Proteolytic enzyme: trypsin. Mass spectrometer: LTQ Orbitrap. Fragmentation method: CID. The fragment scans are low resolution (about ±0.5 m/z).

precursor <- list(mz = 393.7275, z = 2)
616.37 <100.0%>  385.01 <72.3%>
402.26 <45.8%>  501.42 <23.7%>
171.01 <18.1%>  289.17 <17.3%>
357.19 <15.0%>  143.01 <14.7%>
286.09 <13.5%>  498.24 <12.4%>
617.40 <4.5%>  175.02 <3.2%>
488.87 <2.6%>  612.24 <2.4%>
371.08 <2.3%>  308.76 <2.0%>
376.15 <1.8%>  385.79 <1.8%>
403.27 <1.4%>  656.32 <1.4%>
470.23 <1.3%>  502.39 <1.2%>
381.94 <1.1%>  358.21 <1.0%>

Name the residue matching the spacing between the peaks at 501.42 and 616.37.
gap=114.95; residue=aspartate (D); residue mass=115.03

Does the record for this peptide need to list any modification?
No, none to report.

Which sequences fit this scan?
GLDVINR (99%)

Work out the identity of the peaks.
175.02 (y(1)) | 289.17 (y(2)) | 402.26 (y(3)) | 501.42 (y(4)) | 616.37 (y(5)) | 308.76 (y(5)²⁺) | 171.01 (b(2)) | 286.09 (b(3)) | 498.24 (b(5)) | 612.24 (b(6)) | 143.01 (a(2)) | 357.19 (a(4)) | 385.01 (precursor-H2O²⁺) | 403.27 (y(3) M+1) | 502.39 (y(4) M+1) | 617.40 (y(5) M+1)

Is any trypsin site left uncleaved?
The peptide contains none.

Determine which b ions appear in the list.
b2, b3, b5 and b6.

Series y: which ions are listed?
y1, y2, y3, y4 and y5.